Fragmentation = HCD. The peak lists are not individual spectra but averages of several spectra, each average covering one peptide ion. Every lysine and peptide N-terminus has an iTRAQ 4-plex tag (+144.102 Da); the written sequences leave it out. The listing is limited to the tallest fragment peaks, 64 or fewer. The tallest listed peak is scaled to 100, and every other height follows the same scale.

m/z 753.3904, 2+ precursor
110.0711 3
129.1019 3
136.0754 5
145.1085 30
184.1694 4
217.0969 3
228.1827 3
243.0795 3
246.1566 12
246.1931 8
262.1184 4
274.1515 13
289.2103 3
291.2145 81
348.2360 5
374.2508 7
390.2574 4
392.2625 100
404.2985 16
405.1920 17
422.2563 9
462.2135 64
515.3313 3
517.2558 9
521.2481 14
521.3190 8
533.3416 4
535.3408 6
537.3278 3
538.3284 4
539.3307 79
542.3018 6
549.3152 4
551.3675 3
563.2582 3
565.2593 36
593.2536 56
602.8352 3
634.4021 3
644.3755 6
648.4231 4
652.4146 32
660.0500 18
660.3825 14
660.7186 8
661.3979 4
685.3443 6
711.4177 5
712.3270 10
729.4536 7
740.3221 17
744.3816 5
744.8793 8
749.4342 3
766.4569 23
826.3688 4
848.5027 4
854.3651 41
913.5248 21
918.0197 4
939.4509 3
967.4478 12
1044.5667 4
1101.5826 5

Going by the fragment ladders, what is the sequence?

With a charge of 2+, the precursor at m/z 753.3904 amounts to 1504.766 Da as a neutral molecule.

Stepping through the y ions from the C-terminus, beginning from water plus a proton (19.018):
y1 291.2145: +272.1967 = K(+144.10)
y2 392.2625: +101.0480 = T
y3 539.3307: +147.0682 = F
y4 652.4146: +113.0839 = L/I
y5 766.4569: +114.0423 = N
y6 913.5248: +147.0679 = F
y7 1044.5667: +131.0419 = M
y8 1101.5826: +57.0159 = G
Interval from the last y ion to the full peptide (MH+): 404.19 = a gap consistent with E + M, after taking off the terminal +144.10

b series, reading in from the N-terminus, initial value a proton (1.007):
b1 274.1515: +273.1442 = E with the terminal +144.10
b2 405.1920: +131.0405 = M
b3 462.2135: +57.0215 = G
b4 593.2536: +131.0401 = M
b5 740.3221: +147.0685 = F
b6 854.3651: +114.0430 = N
b7 967.4478: +113.0827 = L/I
The whole peptide (MH+ - H2O) lies 520.32 above the last b ion, matching residues not identified by this step

This spectrum was matched to EMGMFNLFTK, which has a computed mass of 1504.766 Da. Note that the steps do not separate L from I.

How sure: 99%
Explained peaks:
- intact tag, 145.11
- a_1, 246.16
- FN internal, 262.12
- b_1, 274.15
- y_1, 291.21
- y_2-18, 374.25
- y_2, 392.26
- b_2, 405.19
- b_3, 462.21
- y_3-18, 521.32
- y_3, 539.33
- a_4, 565.26
- b_4, 593.25
- y_4-18, 634.40
- y_4, 652.41
- a_5, 712.33
- b_5, 740.32
- precursor-18^2+, 744.38
- precursor-17^2+, 744.88
- y_5-17, 749.43
- y_5, 766.46
- a_6, 826.37
- b_6, 854.37
- y_6, 913.52
- a_7, 939.45
- b_7, 967.45
- y_7, 1044.57
- y_8, 1101.58